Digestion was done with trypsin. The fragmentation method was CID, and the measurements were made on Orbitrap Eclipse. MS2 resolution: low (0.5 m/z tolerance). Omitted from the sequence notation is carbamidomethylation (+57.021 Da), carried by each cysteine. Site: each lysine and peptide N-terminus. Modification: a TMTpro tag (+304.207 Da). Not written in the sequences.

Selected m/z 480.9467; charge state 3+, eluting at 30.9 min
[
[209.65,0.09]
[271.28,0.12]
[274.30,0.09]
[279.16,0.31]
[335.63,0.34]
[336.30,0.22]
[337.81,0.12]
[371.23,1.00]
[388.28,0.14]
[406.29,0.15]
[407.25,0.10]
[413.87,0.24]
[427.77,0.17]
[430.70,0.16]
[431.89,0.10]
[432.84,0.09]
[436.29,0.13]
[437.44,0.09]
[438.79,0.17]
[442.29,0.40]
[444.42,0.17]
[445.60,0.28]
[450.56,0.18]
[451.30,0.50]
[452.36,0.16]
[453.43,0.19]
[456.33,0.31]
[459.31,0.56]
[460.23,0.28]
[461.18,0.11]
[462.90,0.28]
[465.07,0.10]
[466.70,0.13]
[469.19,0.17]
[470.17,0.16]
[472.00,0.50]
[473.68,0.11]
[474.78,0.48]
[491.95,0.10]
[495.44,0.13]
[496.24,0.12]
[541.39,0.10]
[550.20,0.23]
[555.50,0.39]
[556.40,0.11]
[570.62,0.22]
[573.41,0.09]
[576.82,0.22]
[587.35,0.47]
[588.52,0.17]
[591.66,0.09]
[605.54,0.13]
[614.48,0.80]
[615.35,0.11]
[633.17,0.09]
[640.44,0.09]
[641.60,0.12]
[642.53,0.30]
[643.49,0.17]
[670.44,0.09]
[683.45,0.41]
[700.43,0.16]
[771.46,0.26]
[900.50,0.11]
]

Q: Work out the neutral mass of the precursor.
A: 1439.818 Da, obtained as 3 × (m/z − 1.00728).

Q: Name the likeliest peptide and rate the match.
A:
1. HVEALQQVGR [99%]

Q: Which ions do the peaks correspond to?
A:
459.31 y4+
587.35 y5+
700.43 y6+
771.46 y7+
900.50 y8+
442.29 b1+
541.39 b2+
271.28 b2++
670.44 b3+
335.63 b3++
371.23 b4++
427.77 b5++
605.54 b8++
642.53 a3+
588.52 y5+ isotope

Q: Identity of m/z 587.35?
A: The signal at m/z 587.35 is annotated y5+: the last 5 residues (QQVGR), charge 1+.